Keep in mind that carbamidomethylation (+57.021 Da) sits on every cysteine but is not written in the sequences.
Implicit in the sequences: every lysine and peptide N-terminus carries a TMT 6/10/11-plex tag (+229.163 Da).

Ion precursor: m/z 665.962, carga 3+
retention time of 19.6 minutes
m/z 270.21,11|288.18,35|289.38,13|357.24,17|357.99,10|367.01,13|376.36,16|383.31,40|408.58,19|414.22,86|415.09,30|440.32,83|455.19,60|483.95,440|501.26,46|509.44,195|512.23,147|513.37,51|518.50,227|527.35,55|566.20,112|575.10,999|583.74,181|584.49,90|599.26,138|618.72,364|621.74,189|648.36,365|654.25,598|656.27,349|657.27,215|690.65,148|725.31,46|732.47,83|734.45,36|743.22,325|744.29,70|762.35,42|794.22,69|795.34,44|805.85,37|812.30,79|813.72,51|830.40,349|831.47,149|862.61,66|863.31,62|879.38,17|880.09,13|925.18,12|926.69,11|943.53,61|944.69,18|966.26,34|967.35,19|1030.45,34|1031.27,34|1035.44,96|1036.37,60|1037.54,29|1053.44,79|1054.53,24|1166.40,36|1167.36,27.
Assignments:
m/z 288.18: y2 +LR
m/z 455.19: y3 +S[+79.9663]
m/z 512.23: y4 +G
m/z 599.26: y5 +S
m/z 656.27: y6 +G
m/z 743.22: y7 +S
m/z 830.40: y8 +S
m/z 943.53: y9 +I
m/z 1030.45: y10 +S
m/z 879.38: b5
m/z 440.32: b5^2
m/z 483.95: b6^2 +S
m/z 1053.44: b7 +S
m/z 1166.40: b8 +I
m/z 583.74: b8^2
m/z 357.24: y3-H3PO4
m/z 414.22: y4-H3PO4
m/z 501.26: y5-H3PO4
m/z 725.31: y7-H2O
m/z 812.30: y8-H2O
m/z 1035.44: b7-H2O
m/z 575.10: b8-H2O^2
m/z 762.35: b13-H2O^2
m/z 805.85: b14-H3PO4^2
m/z 862.61: b15-H3PO4^2
m/z 415.09: y4-H3PO4+i
m/z 513.37: y4+i
m/z 744.29: y7+i
m/z 831.47: y8+i
m/z 944.69: y9+i
m/z 1054.53: b7+i
m/z 1167.36: b8+i
Proposed peptide: EQMM[+15.9949]NSSISSGSGS[+79.9663]LR
Estimated probability: 55%
Next best: EQM[+15.9949]MNSSISSGSGS[+79.9663]LR (35%); EQMM[+15.9949]NSSISSGS[+79.9663]GSLR (5%)
Protein match: Disks large homolog 1 (DLG1, Q12959); Position in protein: 562-577

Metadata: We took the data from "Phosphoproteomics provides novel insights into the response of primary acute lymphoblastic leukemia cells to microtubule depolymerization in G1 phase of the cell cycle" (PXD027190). The analysed material came from Homo sapiens. The sample: strain: ALL-5 primary acute lymphoblastic leukemia cells; material: cells (G1 phase, elutriated); health: acute lymphoblastic leukemia; medium: Iscove's Modified Dulbecco's Medium with supplements; extract: phosphopeptide enriched (TiO2 and Fe-NTA). Digestion was done with trypsin. The mass spectrometer was Orbitrap Fusion Lumos. Fragment masses are of low resolution, good to about 0.5 m/z.